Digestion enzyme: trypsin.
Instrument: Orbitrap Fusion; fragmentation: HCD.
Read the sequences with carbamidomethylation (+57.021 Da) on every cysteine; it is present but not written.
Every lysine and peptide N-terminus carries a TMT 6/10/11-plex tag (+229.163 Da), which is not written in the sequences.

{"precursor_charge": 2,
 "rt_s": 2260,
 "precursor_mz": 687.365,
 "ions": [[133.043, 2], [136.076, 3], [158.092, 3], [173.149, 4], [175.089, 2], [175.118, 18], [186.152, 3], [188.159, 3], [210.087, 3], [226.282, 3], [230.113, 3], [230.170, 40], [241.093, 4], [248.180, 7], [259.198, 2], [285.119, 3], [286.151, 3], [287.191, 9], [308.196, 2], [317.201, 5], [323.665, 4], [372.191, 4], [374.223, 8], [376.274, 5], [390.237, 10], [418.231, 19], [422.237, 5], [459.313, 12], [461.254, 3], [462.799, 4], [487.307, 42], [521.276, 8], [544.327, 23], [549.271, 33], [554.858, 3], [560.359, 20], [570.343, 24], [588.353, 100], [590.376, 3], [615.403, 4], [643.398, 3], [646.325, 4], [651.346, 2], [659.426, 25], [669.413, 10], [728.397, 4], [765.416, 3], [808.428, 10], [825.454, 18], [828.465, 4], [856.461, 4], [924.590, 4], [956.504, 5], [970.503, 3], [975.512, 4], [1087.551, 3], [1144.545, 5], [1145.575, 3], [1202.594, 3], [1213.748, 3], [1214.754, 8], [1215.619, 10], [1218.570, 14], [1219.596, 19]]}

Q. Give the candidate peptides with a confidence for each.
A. {"GMMPPLNTQR": "near certain, 99%"}

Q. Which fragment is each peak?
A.
158.092	y1-NH3+
175.118	y1+
230.170	tag ion
259.198	a1+
286.151	y2-NH3+
287.191	b1+
308.196	internal PPL
390.237	a2+
418.231	b2+
422.237	internal PPLN
521.276	a3+
549.271	b3+
646.325	b4+
651.346	internal PPLNTQ
728.397	y6+
808.428	y7-NH3+
825.454	y7+
828.465	a6+
856.461	b6+
956.504	y8+
970.503	b7+

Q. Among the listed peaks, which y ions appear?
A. y1, y6, y7 and y8.

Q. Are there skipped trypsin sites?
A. There are none.

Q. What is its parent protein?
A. Isoform RSRFC4 of Myocyte-specific enhancer factor 2A (MEF2A, Q02078-3), residues 283 to 292.